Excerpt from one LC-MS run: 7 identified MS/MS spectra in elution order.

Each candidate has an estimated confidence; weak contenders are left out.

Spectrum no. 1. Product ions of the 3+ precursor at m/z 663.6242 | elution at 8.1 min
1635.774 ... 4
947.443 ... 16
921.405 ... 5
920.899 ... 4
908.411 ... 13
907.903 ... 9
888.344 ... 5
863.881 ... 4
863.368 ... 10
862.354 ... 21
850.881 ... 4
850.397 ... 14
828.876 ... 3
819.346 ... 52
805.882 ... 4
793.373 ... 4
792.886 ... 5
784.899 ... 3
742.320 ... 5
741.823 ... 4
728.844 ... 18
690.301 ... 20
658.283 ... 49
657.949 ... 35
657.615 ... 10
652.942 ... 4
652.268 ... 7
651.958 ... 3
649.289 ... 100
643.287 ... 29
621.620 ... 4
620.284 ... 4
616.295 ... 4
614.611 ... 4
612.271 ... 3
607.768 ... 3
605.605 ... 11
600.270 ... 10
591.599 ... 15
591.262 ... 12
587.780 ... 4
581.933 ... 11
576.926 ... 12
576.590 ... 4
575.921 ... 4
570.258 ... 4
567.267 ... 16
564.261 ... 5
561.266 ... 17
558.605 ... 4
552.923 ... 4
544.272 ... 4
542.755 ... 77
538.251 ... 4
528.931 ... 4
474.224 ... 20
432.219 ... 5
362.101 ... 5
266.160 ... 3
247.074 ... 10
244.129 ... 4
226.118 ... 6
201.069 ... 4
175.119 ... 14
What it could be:
1. [Carbamyl]-MDDKKEDHKEEEQER | very strong, 99%
Explained peaks: y1 (175.119), y3 (432.219), y4 (561.266), y5 (690.301), y6 (819.346), y7 (947.443), y7(2+) (474.224), y8(2+) (542.755), y9(2+) (600.270), y11(2+) (728.844), y12(2+) (792.886), y13(2+) (850.397), y13(3+) (567.267), y14(2+) (907.903), y9-18(2+) (591.262), b5-18 (643.287), b7-17 (888.344), precursor-18(3+) (657.615), precursor-17(3+) (657.949), int DK (244.129), int HK (266.160), precursor-17(3+) iso1 (658.283), y14(2+) iso1 (908.411)

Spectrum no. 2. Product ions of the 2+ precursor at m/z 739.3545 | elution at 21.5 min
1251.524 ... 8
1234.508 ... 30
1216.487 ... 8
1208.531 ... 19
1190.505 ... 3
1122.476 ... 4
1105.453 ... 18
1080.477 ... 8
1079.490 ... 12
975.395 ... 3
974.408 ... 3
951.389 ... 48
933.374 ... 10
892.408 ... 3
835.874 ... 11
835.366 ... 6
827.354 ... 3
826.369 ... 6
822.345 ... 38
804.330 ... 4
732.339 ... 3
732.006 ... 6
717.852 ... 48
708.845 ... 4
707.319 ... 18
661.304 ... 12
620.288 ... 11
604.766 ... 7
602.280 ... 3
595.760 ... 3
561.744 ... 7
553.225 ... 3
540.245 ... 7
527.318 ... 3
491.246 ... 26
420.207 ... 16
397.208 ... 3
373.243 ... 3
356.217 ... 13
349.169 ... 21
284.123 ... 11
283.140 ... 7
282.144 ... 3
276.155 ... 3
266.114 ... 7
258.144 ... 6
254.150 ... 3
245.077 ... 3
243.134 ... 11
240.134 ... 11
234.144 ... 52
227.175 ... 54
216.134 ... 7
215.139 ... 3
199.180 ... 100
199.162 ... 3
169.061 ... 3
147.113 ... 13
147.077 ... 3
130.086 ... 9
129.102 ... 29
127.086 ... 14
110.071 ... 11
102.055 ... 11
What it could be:
1. [Carbamyl]-LLEKEDSEAADSK | very strong, 99%
Explained peaks: y1 (147.113), y2 (234.144), y3 (349.169), y4 (420.207), y5 (491.246), y6 (620.288), y7 (707.319), y8 (822.345), y9 (951.389), y10 (1079.490), y10(2+) (540.245), y11 (1208.531), y11(2+) (604.766), y12(2+) (661.304), b4 (527.318), y1-17 (130.086), y2-18 (216.134), y6-18 (602.280), y8-18 (804.330), y9-18 (933.374), y11-18 (1190.505), y11-18(2+) (595.760), a1 (129.102), int LE-28 (215.139), int EK-18 (240.134), int LE (243.134), int ED (245.077), int EK (258.144), E immonium (102.055)

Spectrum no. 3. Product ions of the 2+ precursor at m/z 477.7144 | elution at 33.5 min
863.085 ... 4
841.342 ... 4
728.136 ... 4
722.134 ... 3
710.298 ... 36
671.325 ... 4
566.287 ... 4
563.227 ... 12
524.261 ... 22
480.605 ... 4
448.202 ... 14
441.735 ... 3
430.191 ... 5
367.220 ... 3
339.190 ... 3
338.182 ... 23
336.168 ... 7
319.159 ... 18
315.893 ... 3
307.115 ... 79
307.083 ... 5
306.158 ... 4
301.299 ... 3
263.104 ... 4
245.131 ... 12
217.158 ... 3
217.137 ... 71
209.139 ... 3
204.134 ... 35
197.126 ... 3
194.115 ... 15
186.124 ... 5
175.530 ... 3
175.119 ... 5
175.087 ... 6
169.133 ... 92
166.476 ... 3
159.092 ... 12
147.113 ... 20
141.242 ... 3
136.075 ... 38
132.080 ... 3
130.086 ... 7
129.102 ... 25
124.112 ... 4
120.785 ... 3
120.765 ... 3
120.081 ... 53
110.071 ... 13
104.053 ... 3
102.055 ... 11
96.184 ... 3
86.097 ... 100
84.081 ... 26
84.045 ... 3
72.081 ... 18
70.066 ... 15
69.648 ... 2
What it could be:
1. LMFDEN[Deamidated]GK | very strong, 99%
Explained peaks: y1 (147.113), y2 (204.134), y3 (319.159), y4 (448.202), y5 (563.227), y6 (710.298), y7 (841.342), b2 (245.131), y1-18 (129.102), y1-17 (130.086), y2-18 (186.124), y4-18 (430.191), a2 (217.137), int FD (263.104), E-18 immonium (84.045), K-17 immonium (84.081), L/I immonium (86.097), E immonium (102.055), M immonium (104.053), F immonium (120.081)

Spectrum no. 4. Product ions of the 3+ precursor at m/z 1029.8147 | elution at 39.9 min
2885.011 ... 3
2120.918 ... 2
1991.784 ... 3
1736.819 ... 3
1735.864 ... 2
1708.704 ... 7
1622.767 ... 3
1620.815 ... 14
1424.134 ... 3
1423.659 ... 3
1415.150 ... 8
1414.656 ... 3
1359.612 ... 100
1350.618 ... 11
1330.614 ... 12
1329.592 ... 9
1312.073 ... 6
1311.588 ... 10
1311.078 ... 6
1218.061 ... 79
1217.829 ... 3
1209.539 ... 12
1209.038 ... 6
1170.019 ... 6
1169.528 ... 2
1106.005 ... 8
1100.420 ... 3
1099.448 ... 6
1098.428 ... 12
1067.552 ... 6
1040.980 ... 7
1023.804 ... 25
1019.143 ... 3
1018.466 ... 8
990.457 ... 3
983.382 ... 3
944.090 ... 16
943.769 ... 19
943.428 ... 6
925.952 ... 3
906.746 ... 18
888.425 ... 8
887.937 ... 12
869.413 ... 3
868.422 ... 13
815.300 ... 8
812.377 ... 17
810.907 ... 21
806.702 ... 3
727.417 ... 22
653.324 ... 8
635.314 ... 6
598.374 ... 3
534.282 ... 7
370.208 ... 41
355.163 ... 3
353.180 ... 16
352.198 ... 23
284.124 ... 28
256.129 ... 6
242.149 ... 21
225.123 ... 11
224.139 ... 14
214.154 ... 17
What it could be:
1. QLQPGEPGAETEDDHSVTEGPADEGIRPR | strong, 90%
Explained peaks: y5 (598.374), y6 (727.417), y10 (1067.552), y10(2+) (534.282), y15 (1620.815), y15(2+) (810.907), y16(2+) (868.422), y18(2+) (990.457), y19(2+) (1040.980), y22(2+) (1169.528), y23(2+) (1218.061), y25(2+) (1311.078), y26(2+) (1359.612), y26(3+) (906.746), y27(2+) (1423.659), b2 (242.149), b3 (370.208), b6 (653.324), y23-18(2+) (1209.038), y23-17(2+) (1209.539), y26-18(2+) (1350.618), y27-18(2+) (1414.656), y27-17(2+) (1415.150), b2-18 (224.139), b2-17 (225.123), b3-18 (352.198), b3-17 (353.180), b6-18 (635.314), a2 (214.154), precursor-18(3+) (1023.804), int PGE (284.124), int EPGA (355.163), y25(2+) iso1 (1311.588)

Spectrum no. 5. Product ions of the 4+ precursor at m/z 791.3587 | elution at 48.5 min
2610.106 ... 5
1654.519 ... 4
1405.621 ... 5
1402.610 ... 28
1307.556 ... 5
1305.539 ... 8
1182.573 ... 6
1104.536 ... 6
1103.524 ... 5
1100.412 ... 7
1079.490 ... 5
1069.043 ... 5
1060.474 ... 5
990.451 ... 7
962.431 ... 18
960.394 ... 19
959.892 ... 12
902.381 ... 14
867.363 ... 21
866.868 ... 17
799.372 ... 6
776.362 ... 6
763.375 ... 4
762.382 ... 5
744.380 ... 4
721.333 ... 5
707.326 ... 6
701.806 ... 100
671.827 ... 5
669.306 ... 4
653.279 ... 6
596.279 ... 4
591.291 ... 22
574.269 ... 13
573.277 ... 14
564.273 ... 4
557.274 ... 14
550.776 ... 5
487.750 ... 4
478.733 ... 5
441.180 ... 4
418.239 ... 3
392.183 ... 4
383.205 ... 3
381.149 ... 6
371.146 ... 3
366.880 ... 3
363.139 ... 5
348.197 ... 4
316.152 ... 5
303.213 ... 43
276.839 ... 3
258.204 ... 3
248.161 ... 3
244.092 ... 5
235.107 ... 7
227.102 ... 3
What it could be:
1. QDHPLPGK[Carbamyl]GASLDAGSGEPPMDYHEDDKR | strong, 90%
Explained peaks: y2 (303.213), y3 (418.239), y6 (799.372), y7 (962.431), y10 (1305.539), y10(2+) (653.279), y11 (1402.610), y11(2+) (701.806), y15(2+) (866.868), y16(2+) (902.381), y17(2+) (959.892), b2 (244.092), b3 (381.149), b5 (591.291), b15(2+) (744.380), b3-18 (363.139), b5-18 (573.277), b5-17 (574.269), b9-17(2+) (478.733), b11-18(2+) (557.274), b13-17(2+) (671.827), int EP (227.102), int SLD (316.152), int PGK[Carbamyl]G (383.205), int PPMD (441.180), y15(2+) iso1 (867.363), y17(2+) iso1 (960.394)

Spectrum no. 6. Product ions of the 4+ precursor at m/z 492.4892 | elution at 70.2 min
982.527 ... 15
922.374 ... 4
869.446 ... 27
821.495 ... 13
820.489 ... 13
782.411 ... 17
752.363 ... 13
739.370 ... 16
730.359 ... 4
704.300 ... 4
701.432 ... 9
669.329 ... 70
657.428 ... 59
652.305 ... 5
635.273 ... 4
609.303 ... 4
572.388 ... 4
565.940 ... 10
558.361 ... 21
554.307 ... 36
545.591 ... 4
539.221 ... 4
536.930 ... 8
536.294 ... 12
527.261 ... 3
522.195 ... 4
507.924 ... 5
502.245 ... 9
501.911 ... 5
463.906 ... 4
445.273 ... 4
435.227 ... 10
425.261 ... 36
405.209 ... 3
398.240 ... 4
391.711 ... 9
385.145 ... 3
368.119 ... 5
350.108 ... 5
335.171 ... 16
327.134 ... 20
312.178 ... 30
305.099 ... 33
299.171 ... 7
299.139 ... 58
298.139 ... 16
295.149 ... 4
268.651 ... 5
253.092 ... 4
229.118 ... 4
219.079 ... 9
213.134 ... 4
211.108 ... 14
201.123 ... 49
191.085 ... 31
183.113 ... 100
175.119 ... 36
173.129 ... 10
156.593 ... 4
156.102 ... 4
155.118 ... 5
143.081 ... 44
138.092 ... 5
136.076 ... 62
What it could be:
1. [Carbamyl]-EVSMDDHKLSLDELHR | very strong, 99%
Explained peaks: y1 (175.119), y2 (312.178), y2(2+) (156.593), y3 (425.261), y3(2+) (213.134), y4 (554.307), y5 (669.329), y5(2+) (335.171), y6 (782.411), y6(2+) (391.711), y7 (869.446), y7(2+) (435.227), y8 (982.527), y12(2+) (739.370), y13(3+) (536.930), y14(3+) (565.940), y2-17 (295.149), y4-18 (536.294), y4-18(2+) (268.651), y5-17 (652.305), y12-18(2+) (730.359), int DDH (368.119)

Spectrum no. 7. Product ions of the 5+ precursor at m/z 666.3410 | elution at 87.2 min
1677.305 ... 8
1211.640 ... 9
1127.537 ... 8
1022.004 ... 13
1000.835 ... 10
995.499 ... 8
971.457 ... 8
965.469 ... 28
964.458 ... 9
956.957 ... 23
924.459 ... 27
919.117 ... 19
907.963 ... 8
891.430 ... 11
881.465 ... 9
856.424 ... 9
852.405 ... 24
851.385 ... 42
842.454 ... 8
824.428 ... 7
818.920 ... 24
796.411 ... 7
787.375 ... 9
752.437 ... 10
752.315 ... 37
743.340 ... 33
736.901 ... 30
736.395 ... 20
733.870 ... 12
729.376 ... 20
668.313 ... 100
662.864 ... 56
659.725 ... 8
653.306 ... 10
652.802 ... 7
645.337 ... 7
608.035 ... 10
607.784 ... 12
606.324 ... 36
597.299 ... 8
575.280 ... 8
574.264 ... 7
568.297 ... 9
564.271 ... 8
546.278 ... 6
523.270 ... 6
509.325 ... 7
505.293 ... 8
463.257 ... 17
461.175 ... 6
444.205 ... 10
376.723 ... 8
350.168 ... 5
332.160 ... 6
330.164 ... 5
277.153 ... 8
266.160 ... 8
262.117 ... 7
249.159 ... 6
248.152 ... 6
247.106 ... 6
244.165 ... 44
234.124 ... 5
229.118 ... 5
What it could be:
1. INTDITGAKEELLDDNNFISDKESGVHKPK | strong, 90%
Explained peaks: y2 (244.165), y4 (509.325), y7 (752.437), y7(2+) (376.723), y9(2+) (505.293), y11 (1211.640), y11(2+) (606.324), y12(2+) (662.864), y13(2+) (736.395), y16(2+) (907.963), y17(2+) (965.469), y18(2+) (1022.004), y25(3+) (924.459), b4 (444.205), y17-17(2+) (956.957), int TDI (330.164), y13(2+) iso1 (736.901)

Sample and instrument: The sample is from Homo sapiens. Recorded for this sample: strain: LoVo. The digestion used trypsin. Method used for fragmentation: HCD.